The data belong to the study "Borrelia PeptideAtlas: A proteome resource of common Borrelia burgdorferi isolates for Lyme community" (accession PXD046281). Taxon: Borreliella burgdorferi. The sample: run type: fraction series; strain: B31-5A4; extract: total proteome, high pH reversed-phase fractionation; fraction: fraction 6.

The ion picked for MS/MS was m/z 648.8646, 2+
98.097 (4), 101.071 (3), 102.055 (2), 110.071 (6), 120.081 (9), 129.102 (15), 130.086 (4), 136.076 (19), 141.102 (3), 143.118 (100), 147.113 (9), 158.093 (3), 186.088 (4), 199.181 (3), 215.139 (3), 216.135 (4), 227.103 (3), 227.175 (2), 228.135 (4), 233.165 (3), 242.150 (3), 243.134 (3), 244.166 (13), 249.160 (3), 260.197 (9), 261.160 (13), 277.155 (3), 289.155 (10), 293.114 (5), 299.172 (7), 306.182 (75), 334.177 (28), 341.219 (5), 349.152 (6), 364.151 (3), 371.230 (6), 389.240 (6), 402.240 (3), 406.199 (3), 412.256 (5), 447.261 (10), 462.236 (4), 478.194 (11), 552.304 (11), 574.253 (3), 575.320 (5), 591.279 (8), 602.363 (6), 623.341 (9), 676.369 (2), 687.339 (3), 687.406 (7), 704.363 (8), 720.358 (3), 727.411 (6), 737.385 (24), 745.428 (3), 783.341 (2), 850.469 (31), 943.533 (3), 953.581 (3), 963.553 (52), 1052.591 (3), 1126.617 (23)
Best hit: unidentified